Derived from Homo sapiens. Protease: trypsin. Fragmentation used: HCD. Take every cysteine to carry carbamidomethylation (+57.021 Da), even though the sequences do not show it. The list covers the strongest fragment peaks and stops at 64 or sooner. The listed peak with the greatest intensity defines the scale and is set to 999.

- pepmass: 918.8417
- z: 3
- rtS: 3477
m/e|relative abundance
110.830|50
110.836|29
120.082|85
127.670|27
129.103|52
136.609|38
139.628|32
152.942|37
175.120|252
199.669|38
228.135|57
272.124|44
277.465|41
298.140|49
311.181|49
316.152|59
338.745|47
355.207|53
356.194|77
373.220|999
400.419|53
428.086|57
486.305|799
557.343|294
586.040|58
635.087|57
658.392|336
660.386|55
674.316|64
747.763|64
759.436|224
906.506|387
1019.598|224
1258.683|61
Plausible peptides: {"INSTTLYSTNLVISDILFTTALPTR": "90%"}
Modified residues: none; Elemental formula: C124H204N30O40; Monoisotopic mass: 2753.4851 Da; Error: +6.6 ppm; Backbone bonds with an ion: 9 of 24; Protein: G-protein coupled receptor 183 (GPR183, P32249); Location: 63-87; Organism: Homo sapiens; Measured neutral mass: 2753.503 Da
Labelled peaks: 175.120 y1, 373.220 y3, 486.305 y4, 557.343 y5, 658.392 y6, 759.436 y7, 906.506 y8, 1019.598 y9, 228.135 b2, 355.207 y3-H2O, 356.194 y3-NH3, 298.140 b3-NH3, 316.152 internal ISD, 120.082 Imm-F